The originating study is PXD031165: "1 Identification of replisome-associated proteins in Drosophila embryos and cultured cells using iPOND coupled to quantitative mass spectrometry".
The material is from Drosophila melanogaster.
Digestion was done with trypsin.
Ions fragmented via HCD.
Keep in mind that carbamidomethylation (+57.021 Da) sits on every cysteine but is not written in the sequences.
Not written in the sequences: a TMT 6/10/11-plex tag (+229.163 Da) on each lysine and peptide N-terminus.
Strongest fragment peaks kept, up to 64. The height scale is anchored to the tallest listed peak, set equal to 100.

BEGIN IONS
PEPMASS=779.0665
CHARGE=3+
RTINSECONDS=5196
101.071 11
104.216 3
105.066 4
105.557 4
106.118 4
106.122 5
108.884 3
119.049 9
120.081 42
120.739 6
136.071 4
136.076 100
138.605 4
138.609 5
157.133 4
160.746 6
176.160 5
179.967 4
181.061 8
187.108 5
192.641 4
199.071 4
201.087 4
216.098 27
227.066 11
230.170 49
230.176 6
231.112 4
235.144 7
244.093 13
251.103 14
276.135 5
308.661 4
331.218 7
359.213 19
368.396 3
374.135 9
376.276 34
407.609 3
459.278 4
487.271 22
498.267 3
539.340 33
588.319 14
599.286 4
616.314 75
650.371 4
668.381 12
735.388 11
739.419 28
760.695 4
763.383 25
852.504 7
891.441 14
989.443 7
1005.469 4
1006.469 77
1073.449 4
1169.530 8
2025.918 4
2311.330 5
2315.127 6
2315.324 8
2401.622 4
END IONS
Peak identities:
376.276	y1
539.340	y2
668.381	y3
739.419	y4
852.504	y5
359.213	b1
487.271	b2
616.314	b3
763.383	b4
891.441	b5
1006.469	b6
1169.530	b7
650.371	y3-H2O
599.286	b3-NH3
989.443	b6-NH3
331.218	a1
459.278	a2
588.319	a3
735.388	a4
187.108	internal VS
201.087	internal AE
216.098	internal SQ
244.093	internal QD
276.135	internal FQ
101.071	Q immonium
120.081	F immonium
136.076	Y immonium
230.170	intact tag
Interpretation: EQEFQDYVSQIAEYK
Reliability: 99%
Next best: n/a
Modifications: only the fixed ones | Monoisotopic mass: 2334.1785 Da | Intensity explained: 78% | Cleavages seen: 12 of 14 | Organism: Drosophila melanogaster | Order not fixed by the main ion series: V8-Q10